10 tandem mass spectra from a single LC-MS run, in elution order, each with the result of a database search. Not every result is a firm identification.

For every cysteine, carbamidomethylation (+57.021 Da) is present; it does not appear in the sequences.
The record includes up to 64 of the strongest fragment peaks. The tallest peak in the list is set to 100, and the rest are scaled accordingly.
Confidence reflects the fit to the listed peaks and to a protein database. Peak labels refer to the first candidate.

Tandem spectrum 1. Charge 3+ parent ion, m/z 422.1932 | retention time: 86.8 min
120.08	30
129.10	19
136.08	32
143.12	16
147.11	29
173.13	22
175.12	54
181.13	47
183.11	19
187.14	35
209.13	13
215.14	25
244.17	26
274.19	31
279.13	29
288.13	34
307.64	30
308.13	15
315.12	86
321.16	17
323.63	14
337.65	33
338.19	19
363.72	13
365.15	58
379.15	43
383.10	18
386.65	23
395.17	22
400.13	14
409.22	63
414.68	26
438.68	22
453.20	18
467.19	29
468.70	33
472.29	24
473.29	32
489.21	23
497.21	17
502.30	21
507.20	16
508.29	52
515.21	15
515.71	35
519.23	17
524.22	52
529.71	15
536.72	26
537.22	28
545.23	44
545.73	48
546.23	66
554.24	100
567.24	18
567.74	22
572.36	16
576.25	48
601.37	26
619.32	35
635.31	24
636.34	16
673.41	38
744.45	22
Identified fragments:
| m/z | ion |
|---|---|
| 175.12 | y1 |
| 338.19 | y2 |
| 409.22 | y3 |
| 508.29 | y4 |
| 395.17 | y6²⁺ |
| 468.70 | y7²⁺ |
| 519.23 | y8²⁺ |
| 576.25 | y9²⁺ |
| 321.16 | y2-NH3 |
| 619.32 | y5-NH3 |
| 386.65 | y6-NH3²⁺ |
| 567.24 | y9-H2O²⁺ |
| 567.74 | y9-NH3²⁺ |
| 120.08 | imm F |
| 136.08 | imm Y |
Ranked matches:
- INTFDQVAYR with a calcium ion in place of two protons (+37.947 Da) (unlocalised) (confidence 90%)
Protein's organism: Caenorhabditis elegans

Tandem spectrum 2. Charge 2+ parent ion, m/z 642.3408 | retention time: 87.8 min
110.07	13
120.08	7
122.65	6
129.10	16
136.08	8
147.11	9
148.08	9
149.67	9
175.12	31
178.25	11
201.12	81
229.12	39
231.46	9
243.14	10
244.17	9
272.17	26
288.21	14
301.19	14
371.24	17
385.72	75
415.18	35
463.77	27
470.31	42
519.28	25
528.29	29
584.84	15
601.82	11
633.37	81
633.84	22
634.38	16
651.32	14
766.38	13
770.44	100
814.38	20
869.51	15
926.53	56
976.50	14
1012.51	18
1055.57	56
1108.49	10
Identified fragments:
| m/z | ion |
|---|---|
| 175.12 | y1 |
| 272.17 | y2 |
| 371.24 | y3 |
| 470.31 | y4 |
| 633.37 | y5 |
| 770.44 | y6 |
| 385.72 | y6²⁺ |
| 869.51 | y7 |
| 926.53 | y8 |
| 463.77 | y8²⁺ |
| 1055.57 | y9 |
| 528.29 | y9²⁺ |
| 584.84 | y10²⁺ |
| 229.12 | b2 |
| 415.18 | b4 |
| 651.32 | b6 |
| 814.38 | b7 |
| 1012.51 | b9 |
| 519.28 | y9-H2O²⁺ |
| 201.12 | a2 |
| 633.84 | parent-NH3²⁺ |
| 243.14 | internal IE |
| 110.07 | imm H |
| 136.08 | imm Y |
Ranked matches:
- DIEGVHYVVPR (confidence 99%)
Molecular formula: C58H90N16O17
Protein's organism: Caenorhabditis elegans
Termini: one end was not made by the enzyme
Residues whose order the peaks leave open: none

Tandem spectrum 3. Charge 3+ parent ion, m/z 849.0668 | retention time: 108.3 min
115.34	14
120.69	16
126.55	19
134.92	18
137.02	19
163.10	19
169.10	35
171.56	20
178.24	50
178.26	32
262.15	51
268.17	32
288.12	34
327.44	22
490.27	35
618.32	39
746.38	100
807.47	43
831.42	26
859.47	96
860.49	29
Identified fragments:
| m/z | ion |
|---|---|
| 262.15 | y2 |
| 490.27 | y4 |
| 618.32 | y5 |
| 746.38 | y6 |
| 859.47 | y7 |
| 169.10 | b2 |
| 268.17 | b3 |
Ranked matches:
- PAVFTGVNNEDGDQNQIQQDISR (confidence 90%)
Molecular formula: C105H165N33O41
Protein's organism: Caenorhabditis elegans
Residues whose order the peaks leave open: P1-A2, F4-Q16, D20-I21, S22-R23

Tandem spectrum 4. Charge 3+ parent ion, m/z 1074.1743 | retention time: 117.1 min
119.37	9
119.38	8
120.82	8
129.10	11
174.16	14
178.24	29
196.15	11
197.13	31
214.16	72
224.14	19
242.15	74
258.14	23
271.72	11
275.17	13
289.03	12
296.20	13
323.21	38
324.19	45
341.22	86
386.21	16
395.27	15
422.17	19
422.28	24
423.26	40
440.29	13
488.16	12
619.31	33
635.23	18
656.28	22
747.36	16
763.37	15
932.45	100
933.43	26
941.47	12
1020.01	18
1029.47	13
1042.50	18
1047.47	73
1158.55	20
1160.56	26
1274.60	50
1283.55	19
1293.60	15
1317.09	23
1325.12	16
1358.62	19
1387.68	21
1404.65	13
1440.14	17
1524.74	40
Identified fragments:
| m/z | ion |
|---|---|
| 275.17 | y2 |
| 619.31 | y5 |
| 747.36 | y6 |
| 932.45 | y8 |
| 1047.47 | y9 |
| 1160.56 | y10 |
| 1274.60 | y11 |
| 1387.68 | y12 |
| 1524.74 | y13 |
| 1158.55 | y20²⁺ |
| 1317.09 | y23²⁺ |
| 1440.14 | y25²⁺ |
| 242.15 | b2 |
| 341.22 | b3 |
| 440.29 | b4 |
| 129.10 | y1-H2O |
| 258.14 | y2-NH3 |
| 386.21 | y3-H2O |
| 1029.47 | y9-H2O |
| 224.14 | b2-H2O |
| 323.21 | b3-H2O |
| 324.19 | b3-NH3 |
| 422.28 | b4-H2O |
| 423.26 | b4-NH3 |
| 214.16 | a2 |
Ranked matches:
- QLVVM[Oxidation]GEMNYGENTIHININ[Deamidated]GQQSQEQK at M+1 (confidence 90%)
Molecular formula: C134H215N39O49S2
Protein's organism: Caenorhabditis elegans
Residues whose order the peaks leave open: Q1-L2, G6-M8, N9-I15, G21-Q22, S24-E26, Q27-K28

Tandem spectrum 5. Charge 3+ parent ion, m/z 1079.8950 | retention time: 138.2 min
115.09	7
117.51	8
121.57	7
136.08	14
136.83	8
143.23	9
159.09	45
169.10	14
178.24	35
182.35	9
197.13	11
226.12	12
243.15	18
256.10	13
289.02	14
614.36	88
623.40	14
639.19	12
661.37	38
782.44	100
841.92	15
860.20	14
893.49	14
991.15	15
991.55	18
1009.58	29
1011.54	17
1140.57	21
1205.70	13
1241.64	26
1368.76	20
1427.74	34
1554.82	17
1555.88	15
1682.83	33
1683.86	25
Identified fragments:
| m/z | ion |
|---|---|
| 614.36 | y5 |
| 782.44 | y7 |
| 1011.54 | y9 |
| 1140.57 | y10 |
| 1241.64 | y11 |
| 1427.74 | y12 |
| 1682.83 | y15 |
| 841.92 | y15²⁺ |
| 623.40 | b6 |
| 1009.58 | b10 |
| 1205.70 | b12 |
| 1368.76 | b13 |
| 1554.82 | b14 |
| 893.49 | y8-NH3 |
| 991.55 | b10-H2O |
| 169.10 | internal PA |
| 197.13 | internal PV |
| 226.12 | internal QP |
| 243.15 | internal NK |
| 136.08 | imm Y |
| 159.09 | imm W |
Ranked matches:
- AINKPVIDGTPVYWPASWTETQPAPQLEK at M+1 (confidence 90%)
Molecular formula: C150H226N36O44
Protein's organism: Caenorhabditis elegans
Residues whose order the peaks leave open: A1-V6, I7-T10, P11-V12, P15-S17, T21-Q22, P23-A24, P25-K29

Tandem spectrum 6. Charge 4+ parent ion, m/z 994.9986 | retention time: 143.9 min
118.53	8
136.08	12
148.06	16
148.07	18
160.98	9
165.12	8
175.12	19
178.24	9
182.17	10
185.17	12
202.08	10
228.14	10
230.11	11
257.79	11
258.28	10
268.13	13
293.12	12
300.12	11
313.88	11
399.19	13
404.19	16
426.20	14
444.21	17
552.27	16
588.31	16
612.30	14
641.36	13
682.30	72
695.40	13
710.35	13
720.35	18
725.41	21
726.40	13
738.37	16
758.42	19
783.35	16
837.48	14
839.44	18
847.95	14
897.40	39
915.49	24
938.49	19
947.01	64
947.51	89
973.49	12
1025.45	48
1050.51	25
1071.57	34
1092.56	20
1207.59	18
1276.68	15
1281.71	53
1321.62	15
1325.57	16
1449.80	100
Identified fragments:
| m/z | ion |
|---|---|
| 175.12 | y1 |
| 682.30 | y5 |
| 783.35 | y6 |
| 897.40 | y7 |
| 1025.45 | y8 |
| 1325.57 | y11 |
| 915.49 | b9 |
| 1207.59 | b11 |
| 1276.68 | b24²⁺ |
| 185.17 | a2 |
| 444.21 | internal EISN |
| 136.08 | imm Y |
Ranked matches:
- IVDSGTTQLYEISNPVVGEHLVTVVSNVQNTPCSYR at M+1 (confidence 85%)
Molecular formula: C172H275N47O59S
Protein's organism: Caenorhabditis elegans
Residues whose order the peaks leave open: I1-L9, Y10-E11, I12-V24, S26-V28, P32-Y35

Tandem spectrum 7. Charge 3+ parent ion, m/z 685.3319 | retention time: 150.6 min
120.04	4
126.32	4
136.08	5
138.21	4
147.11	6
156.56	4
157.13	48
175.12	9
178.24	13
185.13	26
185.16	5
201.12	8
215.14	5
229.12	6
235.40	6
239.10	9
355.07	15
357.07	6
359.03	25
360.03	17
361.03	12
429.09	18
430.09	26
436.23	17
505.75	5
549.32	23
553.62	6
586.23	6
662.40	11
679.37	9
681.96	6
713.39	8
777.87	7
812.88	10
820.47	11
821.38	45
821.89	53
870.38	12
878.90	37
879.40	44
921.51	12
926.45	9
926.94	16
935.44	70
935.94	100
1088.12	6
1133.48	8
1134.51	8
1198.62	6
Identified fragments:
| m/z | ion |
|---|---|
| 175.12 | y1 |
| 436.23 | y3 |
| 549.32 | y4 |
| 662.40 | y5 |
| 820.47 | y7 |
| 921.51 | y8 |
| 777.87 | y13²⁺ |
| 821.38 | y14²⁺ |
| 878.90 | y15²⁺ |
| 935.44 | y16²⁺ |
| 185.13 | b2 |
| 1133.48 | b10 |
| 870.38 | y15-NH3²⁺ |
| 157.13 | a2 |
| 201.12 | internal LD-CO |
| 215.14 | internal TI |
| 229.12 | internal LD |
| 136.08 | imm Y |
| 821.89 | y14²⁺ M+1 |
| 879.40 | y15²⁺ M+1 |
| 935.94 | y16²⁺ M+1 |
Ranked matches:
- AILDSGYDFETGTILFNR, carrying a sodium ion in place of a proton (+21.982 Da) at an undetermined site (confidence 90%)
Protein's organism: Caenorhabditis elegans

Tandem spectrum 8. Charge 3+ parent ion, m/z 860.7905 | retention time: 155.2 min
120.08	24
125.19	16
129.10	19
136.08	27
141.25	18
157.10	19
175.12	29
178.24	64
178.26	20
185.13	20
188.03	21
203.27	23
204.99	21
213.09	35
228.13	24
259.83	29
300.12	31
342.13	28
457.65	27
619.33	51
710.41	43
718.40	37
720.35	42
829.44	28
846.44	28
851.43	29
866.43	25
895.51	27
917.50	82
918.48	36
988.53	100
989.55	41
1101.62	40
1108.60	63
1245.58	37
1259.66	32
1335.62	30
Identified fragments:
| m/z | ion |
|---|---|
| 619.33 | y5 |
| 718.40 | y6 |
| 846.44 | y7 |
| 917.50 | y8 |
| 988.53 | y9 |
| 1101.62 | y10 |
| 1259.66 | y12 |
| 300.12 | b3 |
| 710.41 | b7 |
| 1108.60 | b11 |
| 129.10 | y1-H2O |
| 829.44 | y7-NH3 |
| 213.09 | internal PD |
| 228.13 | internal QV |
Ranked matches:
- SPDLLALANVNPDSALAAQVTLEEK at M+1 (confidence 90%)
Molecular formula: C112H187N29O40
Protein's organism: Caenorhabditis elegans
Residues whose order the peaks leave open: S1-D3, L4-L7, A8-N11, P12-D13, S14-A15, T21-K25

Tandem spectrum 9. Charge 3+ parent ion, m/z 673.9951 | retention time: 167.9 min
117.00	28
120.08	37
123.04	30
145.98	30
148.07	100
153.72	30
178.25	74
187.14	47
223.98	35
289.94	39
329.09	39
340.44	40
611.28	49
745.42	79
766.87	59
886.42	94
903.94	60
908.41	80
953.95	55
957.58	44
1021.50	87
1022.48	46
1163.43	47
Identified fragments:
| m/z | ion |
|---|---|
| 611.28 | y5 |
| 886.42 | y8 |
| 766.87 | y14²⁺ |
| 953.95 | y18²⁺ |
| 908.41 | b9 |
| 1021.50 | b10 |
| 187.14 | a2 |
| 120.08 | imm F |
Ranked matches:
- LTGTDPEATIIGAFAMFDK plus a sodium ion in place of a proton (+21.982 Da), site not determined (confidence 40%)

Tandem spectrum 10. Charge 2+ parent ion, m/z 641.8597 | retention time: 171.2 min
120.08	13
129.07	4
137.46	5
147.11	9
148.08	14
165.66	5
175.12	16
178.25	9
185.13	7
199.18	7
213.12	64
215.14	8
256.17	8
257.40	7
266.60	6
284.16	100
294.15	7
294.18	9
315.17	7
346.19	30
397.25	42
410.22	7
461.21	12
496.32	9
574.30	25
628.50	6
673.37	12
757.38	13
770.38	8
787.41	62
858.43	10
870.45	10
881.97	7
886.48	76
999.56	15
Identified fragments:
| m/z | ion |
|---|---|
| 175.12 | y1 |
| 346.19 | y3 |
| 461.21 | y4 |
| 574.30 | y5 |
| 673.37 | y6 |
| 787.41 | y7 |
| 886.48 | y8 |
| 999.56 | y9 |
| 213.12 | b2 |
| 284.16 | b3 |
| 397.25 | b4 |
| 496.32 | b5 |
| 770.38 | y7-NH3 |
| 185.13 | a2 |
| 256.17 | a3 |
Ranked matches:
- [Formyl]-LAAIVNVIDGNR (confidence 90%)
Molecular formula: C55H95N17O18
Protein's organism: Caenorhabditis elegans
Residues whose order the peaks leave open: L1-A2, G10-N11

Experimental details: The sample is from Caenorhabditis elegans. The sample: material: whole body; genotype: wild type; treatment: Pseudomonas lurida MYb11; time: 12 h post L4 (young adult); medium: peptone-free medium plates. Proteins were digested with trypsin. The spectra come from Orbitrap Fusion Lumos, and fragmentation was by HCD.